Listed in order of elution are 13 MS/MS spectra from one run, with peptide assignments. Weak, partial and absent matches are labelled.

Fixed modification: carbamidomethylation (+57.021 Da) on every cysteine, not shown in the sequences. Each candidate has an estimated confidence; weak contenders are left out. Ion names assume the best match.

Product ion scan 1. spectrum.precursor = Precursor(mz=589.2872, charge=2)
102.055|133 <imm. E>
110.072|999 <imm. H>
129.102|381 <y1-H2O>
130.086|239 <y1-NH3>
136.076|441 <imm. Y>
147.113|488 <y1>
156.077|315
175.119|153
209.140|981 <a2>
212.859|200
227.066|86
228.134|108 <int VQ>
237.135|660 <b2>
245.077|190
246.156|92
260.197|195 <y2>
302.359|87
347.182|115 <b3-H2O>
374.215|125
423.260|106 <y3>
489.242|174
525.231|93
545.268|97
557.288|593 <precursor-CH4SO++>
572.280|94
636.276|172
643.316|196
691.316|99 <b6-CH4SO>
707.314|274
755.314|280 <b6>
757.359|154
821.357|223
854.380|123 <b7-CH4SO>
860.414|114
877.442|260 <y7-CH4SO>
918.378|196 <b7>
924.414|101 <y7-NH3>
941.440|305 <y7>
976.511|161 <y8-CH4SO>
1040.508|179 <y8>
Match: HVQNM[+15.9949]EYIK (99%)

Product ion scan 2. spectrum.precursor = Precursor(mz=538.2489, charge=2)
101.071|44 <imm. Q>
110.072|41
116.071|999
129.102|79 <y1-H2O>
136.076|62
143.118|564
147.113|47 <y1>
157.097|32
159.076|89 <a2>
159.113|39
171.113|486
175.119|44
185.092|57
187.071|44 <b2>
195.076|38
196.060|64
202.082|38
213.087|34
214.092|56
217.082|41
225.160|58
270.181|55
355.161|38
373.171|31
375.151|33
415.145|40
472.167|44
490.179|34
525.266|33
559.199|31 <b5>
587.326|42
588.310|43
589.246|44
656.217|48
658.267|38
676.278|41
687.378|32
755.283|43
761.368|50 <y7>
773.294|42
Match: DAQDEADAIK (70%)

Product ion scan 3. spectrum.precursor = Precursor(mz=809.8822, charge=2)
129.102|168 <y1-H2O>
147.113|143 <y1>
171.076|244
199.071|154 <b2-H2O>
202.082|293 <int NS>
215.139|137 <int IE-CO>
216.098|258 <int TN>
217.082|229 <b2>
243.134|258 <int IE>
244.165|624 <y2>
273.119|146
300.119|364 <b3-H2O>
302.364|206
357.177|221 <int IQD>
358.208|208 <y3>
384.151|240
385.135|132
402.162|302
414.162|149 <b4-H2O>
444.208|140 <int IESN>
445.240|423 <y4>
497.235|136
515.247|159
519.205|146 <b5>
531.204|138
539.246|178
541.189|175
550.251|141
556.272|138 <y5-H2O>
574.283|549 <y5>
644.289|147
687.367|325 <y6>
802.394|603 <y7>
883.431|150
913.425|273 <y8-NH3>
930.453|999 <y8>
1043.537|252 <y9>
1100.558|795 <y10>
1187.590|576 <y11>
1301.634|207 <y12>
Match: N[+0.9840]TTNSGIQDIESNPK (98%)

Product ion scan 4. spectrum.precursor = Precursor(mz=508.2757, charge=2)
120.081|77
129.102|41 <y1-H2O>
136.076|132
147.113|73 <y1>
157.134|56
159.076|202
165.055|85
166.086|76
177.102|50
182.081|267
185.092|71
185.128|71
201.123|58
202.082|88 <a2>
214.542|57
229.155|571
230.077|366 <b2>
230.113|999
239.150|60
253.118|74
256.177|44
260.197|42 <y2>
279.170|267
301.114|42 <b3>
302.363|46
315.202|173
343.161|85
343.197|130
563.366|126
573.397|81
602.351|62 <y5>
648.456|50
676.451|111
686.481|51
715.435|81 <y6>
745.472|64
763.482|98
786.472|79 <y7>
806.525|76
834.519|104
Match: NDALN[+0.9840]NLIK (50%); alternatively NDALNN[+0.9840]LIK (45%)
The peaks do not settle the modification site.

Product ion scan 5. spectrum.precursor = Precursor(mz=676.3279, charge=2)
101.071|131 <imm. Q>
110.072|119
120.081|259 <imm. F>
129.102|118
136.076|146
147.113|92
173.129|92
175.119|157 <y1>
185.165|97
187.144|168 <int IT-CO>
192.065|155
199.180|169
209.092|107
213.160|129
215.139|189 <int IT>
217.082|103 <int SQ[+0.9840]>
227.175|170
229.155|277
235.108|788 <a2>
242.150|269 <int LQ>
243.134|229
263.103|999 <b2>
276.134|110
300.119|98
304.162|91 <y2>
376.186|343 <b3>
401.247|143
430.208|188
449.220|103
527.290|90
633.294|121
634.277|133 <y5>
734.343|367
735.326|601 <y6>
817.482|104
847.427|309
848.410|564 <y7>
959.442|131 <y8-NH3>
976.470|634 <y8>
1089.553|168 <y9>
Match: DFLQITNSQ[+0.9840]ER (70%); alternatively DFLQITN[+0.9840]SQER (25%)
The peaks do not settle the modification site.

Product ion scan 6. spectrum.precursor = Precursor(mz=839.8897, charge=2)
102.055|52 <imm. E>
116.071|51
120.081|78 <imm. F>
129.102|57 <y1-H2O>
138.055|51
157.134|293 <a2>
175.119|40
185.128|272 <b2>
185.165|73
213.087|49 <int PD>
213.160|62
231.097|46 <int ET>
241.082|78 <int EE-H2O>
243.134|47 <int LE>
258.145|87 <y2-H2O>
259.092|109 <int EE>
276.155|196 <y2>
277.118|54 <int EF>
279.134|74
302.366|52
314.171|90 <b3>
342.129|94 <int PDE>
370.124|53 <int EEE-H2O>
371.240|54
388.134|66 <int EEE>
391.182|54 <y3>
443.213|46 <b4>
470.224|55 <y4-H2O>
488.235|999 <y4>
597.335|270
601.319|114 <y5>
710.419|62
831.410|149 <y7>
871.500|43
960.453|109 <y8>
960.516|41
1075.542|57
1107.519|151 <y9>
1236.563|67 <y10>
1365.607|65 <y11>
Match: ALEEEFETEIPDEK (99%)

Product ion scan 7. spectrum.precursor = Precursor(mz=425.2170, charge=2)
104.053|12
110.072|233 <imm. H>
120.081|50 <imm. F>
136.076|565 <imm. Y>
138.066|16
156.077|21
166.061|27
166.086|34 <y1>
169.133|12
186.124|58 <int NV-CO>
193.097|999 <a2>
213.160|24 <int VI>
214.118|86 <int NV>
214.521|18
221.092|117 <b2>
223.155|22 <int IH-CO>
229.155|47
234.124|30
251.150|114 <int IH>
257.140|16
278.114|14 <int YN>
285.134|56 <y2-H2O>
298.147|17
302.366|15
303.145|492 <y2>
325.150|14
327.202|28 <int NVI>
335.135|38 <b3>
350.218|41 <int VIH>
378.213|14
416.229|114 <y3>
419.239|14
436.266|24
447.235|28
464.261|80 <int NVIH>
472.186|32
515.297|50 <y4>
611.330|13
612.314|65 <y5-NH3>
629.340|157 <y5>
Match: GYNVIHF (98%)

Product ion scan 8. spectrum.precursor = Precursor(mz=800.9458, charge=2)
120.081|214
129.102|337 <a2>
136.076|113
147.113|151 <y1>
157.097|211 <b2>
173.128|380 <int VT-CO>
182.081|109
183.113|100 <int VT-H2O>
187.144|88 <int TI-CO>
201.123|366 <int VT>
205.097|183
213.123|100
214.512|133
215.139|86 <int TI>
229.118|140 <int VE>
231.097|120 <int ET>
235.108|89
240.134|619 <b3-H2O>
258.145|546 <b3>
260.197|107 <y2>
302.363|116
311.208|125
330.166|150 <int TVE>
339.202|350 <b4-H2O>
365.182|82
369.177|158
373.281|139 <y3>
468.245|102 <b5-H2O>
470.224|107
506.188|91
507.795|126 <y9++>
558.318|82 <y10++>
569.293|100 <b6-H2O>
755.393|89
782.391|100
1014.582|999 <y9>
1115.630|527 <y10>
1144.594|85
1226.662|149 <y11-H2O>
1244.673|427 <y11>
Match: GVTVETPN[+0.9840]NTTILLK (45%); alternatively GVTVETPNN[+0.9840]TTILLK (45%)
The peaks do not settle the modification site.

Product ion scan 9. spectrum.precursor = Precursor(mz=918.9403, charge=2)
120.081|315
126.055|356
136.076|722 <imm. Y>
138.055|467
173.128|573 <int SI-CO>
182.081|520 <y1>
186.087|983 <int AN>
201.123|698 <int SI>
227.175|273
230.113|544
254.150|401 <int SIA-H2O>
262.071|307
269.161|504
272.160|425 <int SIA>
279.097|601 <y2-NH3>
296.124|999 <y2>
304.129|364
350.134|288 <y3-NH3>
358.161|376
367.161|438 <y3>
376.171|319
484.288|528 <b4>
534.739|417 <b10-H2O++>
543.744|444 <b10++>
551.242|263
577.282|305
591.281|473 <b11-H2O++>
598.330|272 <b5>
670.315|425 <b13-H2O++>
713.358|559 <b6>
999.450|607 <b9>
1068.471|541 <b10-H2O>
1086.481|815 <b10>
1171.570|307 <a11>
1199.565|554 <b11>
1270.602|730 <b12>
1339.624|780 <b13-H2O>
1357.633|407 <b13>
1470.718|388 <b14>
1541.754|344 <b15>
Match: RDLVNDNGDSIASIANY (99%)

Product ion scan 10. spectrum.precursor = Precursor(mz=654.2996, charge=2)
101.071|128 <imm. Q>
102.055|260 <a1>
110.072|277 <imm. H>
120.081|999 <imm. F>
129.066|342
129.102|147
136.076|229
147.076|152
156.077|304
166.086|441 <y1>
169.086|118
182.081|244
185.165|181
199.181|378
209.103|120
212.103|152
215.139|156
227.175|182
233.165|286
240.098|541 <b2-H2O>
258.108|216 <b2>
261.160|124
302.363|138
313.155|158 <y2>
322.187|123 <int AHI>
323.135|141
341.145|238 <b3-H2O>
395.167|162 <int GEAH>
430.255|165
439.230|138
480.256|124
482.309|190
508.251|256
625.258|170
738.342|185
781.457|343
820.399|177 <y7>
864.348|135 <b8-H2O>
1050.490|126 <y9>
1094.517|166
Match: EQTEGEAHIFF (85%)

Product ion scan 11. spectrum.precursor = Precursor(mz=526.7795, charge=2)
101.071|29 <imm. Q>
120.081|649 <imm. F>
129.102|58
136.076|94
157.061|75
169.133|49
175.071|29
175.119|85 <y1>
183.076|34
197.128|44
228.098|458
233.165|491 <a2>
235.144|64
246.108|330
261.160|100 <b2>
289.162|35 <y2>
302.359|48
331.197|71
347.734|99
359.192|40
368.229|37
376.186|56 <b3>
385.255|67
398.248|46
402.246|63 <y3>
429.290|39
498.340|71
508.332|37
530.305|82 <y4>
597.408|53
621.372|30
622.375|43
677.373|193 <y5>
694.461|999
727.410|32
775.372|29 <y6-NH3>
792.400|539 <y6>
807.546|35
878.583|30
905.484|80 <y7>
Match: FLDFQINR (99%)

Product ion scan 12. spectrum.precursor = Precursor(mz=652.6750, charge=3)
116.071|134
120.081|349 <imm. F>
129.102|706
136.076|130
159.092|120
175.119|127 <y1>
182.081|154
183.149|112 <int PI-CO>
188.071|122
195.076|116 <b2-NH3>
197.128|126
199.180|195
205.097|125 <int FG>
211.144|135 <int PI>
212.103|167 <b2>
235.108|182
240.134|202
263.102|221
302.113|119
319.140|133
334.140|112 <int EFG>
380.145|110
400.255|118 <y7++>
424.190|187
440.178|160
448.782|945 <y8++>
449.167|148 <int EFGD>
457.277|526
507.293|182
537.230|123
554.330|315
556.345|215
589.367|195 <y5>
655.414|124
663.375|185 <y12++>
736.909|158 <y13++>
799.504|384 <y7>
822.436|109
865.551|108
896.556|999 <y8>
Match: NPE[+14.0157]EFGDEKPPITSLIR (20%); alternatively NPEE[+14.0157]FGDEKPPITSLIR (20%)
The peaks do not settle the modification site.

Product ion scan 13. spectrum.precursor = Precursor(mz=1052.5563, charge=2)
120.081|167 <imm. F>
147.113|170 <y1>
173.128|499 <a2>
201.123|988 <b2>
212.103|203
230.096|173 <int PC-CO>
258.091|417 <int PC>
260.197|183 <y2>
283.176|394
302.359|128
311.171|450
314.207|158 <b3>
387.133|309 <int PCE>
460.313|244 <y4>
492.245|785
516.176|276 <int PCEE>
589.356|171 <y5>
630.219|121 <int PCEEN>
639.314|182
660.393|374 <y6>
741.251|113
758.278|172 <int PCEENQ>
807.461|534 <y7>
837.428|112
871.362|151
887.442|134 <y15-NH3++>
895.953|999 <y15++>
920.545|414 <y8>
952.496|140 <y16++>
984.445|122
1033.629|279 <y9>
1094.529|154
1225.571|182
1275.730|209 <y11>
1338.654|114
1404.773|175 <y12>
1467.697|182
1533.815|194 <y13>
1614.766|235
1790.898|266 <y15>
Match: SLLPCEENQLLFAESLLK (99%)

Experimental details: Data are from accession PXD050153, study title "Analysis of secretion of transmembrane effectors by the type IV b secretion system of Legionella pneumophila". Species sampled: Legionella pneumophila. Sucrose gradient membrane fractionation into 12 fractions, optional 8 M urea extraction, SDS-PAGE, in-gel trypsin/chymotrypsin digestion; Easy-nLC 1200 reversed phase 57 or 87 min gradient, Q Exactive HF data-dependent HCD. The proteins had been digested by trypsin. The technique used to fragment the peptides was HCD.